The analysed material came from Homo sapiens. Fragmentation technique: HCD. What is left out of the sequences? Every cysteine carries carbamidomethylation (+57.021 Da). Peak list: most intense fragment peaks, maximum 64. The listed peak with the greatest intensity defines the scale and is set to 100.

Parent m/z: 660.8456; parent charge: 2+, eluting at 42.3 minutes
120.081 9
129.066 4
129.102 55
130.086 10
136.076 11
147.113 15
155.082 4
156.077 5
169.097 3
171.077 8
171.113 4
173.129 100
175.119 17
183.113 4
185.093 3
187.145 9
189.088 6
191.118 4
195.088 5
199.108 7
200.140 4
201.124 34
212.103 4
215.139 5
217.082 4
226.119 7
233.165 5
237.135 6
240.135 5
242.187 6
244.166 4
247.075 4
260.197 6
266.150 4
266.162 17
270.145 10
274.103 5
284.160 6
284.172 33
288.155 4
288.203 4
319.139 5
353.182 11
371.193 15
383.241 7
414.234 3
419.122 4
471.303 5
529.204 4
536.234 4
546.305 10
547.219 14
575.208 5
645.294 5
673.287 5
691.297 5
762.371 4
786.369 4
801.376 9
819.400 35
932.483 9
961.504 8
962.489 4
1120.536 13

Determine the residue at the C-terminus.
The residue is lysine (K).

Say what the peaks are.
y1 +K 147.113
y2 +H 284.172
y3 +V 383.241
y4 +Y 546.305
y7 +GTD 819.400
y8 +L 932.483
b2 +SI 201.124
b3 +S 288.155
y1-H2O 129.102
y1-NH3 130.086
y2-H2O 266.162
b2-H2O 183.113
b3-H2O 270.145
b4-H2O 371.193
a2 173.129
int. ST-H2O 171.077
int. LG 171.113
int. TL-CO 187.145
int. ST 189.088
int. TL 215.139
int. TD 217.082
int. VH 237.135
int. GTD 274.103
Imm-Y 136.076

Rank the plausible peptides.
SISTLGTDYVHK, 0.99

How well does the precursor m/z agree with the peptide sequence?
Calculated m/z: 660.8433; error: +3.4 ppm.

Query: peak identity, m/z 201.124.
m/z 201.124 is b2: the first 2 residues (SI), charge 1+.

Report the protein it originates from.
Glutaminase liver isoform, mitochondrial (GLS2, Q9UI32), residues 229 to 240.